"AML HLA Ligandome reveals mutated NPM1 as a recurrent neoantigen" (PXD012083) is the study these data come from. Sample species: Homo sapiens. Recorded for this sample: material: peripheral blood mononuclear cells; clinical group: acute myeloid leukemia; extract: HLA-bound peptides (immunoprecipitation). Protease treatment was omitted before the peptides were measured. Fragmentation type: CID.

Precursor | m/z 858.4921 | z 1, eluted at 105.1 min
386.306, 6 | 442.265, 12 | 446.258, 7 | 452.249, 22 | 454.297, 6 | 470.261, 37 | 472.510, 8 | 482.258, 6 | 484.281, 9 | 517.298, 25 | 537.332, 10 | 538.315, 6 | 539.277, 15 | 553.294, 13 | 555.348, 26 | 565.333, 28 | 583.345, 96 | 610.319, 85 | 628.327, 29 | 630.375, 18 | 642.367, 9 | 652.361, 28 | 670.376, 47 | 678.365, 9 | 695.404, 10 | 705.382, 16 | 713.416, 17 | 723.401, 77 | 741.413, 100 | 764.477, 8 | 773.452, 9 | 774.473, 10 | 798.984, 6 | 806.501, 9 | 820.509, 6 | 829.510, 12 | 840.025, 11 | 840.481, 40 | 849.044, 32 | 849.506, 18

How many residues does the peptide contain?
Residue count: 9.

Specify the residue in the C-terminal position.
Residue: valine (V).

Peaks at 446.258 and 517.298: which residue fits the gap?
The gap equals 71.040 and corresponds to alanine (A), which has a residue mass of 71.037.

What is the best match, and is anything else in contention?
EVIAGISAV
Confidence in the match: 99%

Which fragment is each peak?
446.258 y5
517.298 y6
630.375 y7
470.261 b5
583.345 b6
670.376 b7
741.413 b8
452.249 b5-H2O
565.333 b6-H2O
652.361 b7-H2O
723.401 b8-H2O
442.265 a5
555.348 a6
713.416 a8
840.481 prec-H2O

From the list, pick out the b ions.
b5, b6, b7 and b8.

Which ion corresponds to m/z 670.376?
What appears at m/z 670.376 is b7, namely the first 7 residues (EVIAGIS), charge 1+.

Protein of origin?
Membrane protein MLC1 (MLC1, Q15049), residues 202 to 210.

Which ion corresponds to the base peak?
m/z 741.413 is due to b8, that is, the first 8 residues (EVIAGISA), charge 1+.